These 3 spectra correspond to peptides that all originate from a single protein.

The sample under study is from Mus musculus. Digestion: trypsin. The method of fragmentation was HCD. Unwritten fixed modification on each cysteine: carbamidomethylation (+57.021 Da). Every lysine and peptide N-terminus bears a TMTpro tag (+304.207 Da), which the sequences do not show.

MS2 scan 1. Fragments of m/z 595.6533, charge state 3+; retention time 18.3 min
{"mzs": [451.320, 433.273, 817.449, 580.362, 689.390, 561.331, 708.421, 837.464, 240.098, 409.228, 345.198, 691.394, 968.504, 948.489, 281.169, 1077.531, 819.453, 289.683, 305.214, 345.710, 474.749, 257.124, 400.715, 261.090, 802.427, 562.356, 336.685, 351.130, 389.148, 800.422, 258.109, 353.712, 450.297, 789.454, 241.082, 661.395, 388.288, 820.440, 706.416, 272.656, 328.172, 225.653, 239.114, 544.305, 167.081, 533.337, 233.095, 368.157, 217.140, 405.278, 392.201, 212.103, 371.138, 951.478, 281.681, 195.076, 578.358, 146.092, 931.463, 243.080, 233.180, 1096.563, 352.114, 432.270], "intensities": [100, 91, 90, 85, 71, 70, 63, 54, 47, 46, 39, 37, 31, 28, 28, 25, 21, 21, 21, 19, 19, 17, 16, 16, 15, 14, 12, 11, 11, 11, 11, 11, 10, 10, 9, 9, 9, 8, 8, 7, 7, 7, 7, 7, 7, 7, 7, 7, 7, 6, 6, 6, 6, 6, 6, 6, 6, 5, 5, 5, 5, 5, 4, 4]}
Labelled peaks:
y(1)+ +K: 451.320
y(2)+ +E: 580.362
y(3)+ +Q: 708.421
y(4)+ +E: 837.464
y(5)+ +M: 968.504
y(6)+ +Q: 1096.563
b(1)+ +Q: 433.273
b(2)+ +Q: 561.331
b(3)+ +Q: 689.390
b(4)+ +Q: 817.449
b(5)+ +M: 948.489
b(6)+ +E: 1077.531
y(2)-H2O+: 562.356
y(2)-H2O++: 281.681
y(3)-NH3+: 691.394
y(3)-H2O++: 345.710
y(4)-H2O+: 819.453
y(4)-NH3+: 820.440
y(5)-NH3+: 951.478
b(2)-NH3+: 544.305
b(4)-NH3+: 800.422
b(5)-NH3+: 931.463
a(1)+: 405.278
a(2)+: 533.337
a(3)+: 661.395
a(4)+: 789.454
int(ME-CO): 233.095
int(EQ-H2O): 240.098
int(ME-H2O): 243.080
int(QQ): 257.124
int(EQ): 258.109
int(ME): 261.090
int(QME-H2O): 371.138
int(QME): 389.148
cleaved tag: 305.214
Suggested sequence: QQQQMEQEK (very strong, 99%)

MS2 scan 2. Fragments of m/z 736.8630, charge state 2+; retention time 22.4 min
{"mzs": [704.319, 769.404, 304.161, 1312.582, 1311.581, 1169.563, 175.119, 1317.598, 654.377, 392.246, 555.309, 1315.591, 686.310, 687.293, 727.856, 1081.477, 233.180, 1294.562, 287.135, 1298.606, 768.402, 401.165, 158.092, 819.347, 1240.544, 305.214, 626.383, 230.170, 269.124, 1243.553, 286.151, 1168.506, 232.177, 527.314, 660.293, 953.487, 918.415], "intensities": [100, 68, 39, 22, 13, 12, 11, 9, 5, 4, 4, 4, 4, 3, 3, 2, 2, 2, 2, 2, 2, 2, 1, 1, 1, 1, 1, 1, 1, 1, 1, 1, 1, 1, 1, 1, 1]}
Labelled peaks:
y(1)+ +R: 175.119
y(2)+ +E: 304.161
y(6)+: 704.319
y(7)+ +D: 819.347
y(8)+ +V: 918.415
y(9)+ +Y: 1081.477
b(1)+ +S: 392.246
b(2)+ +Y: 555.309
b(3)+ +V: 654.377
b(4)+ +D: 769.404
b(6)+ +PS: 953.487
b(8)+ +TD: 1169.563
b(9)+ +E: 1298.606
y(1)-NH3+: 158.092
y(2)-H2O+: 286.151
y(2)-NH3+: 287.135
y(6)-H2O+: 686.310
y(6)-NH3+: 687.293
a(2)+: 527.314
a(3)+: 626.383
p-H2O++: 727.856
int(DPST): 401.165
cleaved tag: 305.214
Suggested sequence: SYVDPSTDER (very strong, 99%)

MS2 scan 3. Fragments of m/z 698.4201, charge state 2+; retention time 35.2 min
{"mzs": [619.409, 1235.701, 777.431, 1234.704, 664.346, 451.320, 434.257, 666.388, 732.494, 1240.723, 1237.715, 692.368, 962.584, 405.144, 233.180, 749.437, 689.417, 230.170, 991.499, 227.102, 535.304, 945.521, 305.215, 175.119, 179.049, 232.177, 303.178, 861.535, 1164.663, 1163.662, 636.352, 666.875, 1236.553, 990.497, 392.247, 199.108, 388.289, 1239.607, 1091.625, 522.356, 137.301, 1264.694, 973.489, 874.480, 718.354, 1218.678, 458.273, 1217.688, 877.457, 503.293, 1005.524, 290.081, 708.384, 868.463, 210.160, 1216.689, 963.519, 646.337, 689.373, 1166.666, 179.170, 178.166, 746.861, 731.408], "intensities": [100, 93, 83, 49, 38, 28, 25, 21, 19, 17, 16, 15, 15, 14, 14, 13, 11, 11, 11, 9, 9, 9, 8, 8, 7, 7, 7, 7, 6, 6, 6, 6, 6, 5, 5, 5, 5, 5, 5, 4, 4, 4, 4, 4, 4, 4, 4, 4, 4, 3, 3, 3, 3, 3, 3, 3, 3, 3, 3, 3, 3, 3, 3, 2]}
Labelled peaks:
y(1)+ +K: 451.320
y(2)+ +A: 522.356
y(3)+ +P: 619.409
y(4)+ +L: 732.494
y(5)+ +E: 861.535
y(6)+ +T: 962.584
b(1)+ +E: 434.257
b(2)+ +T: 535.304
b(3)+ +E: 664.346
b(4)+ +L: 777.431
b(5)+ +P: 874.480
b(6)+ +A: 945.521
b(3)-H2O+: 646.337
a(3)+: 636.352
a(4)+: 749.437
p-H2O++: 689.417
cleaved tag: 305.215
Suggested sequence: ETELPAK (very strong, 99%)

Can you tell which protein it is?
Plectin (Plec, Q9QXS1).